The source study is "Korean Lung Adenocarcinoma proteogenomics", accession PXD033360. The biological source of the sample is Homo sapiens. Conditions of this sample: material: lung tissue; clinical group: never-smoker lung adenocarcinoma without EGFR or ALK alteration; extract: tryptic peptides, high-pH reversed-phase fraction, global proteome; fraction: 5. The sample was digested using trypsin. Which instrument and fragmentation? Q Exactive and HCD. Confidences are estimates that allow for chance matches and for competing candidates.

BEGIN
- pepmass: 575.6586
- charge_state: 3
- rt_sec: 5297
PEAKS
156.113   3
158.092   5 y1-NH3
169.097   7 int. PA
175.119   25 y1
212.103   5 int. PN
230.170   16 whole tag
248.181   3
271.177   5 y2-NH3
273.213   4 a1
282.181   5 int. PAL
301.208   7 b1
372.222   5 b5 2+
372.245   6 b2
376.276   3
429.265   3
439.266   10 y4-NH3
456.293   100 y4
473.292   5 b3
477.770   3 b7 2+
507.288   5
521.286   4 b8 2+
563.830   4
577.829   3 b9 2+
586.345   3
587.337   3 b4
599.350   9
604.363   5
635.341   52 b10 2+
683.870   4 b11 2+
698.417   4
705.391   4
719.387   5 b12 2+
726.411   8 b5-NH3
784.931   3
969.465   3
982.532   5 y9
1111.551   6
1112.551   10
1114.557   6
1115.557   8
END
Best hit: [+229.1629]-AATNRPNSIDPALR
ID confidence: 0.99
Competing matches: n/a
Formula: C70[13C]4H126N23[15N]O23; Theoretical neutral mass: 1723.9532 Da; Protein match: Transitional endoplasmic reticulum ATPase (VCP, P55072); Protein's organism: Homo sapiens; Measured neutral mass: 1723.954 Da; Residues the ladder does not order: P6-N7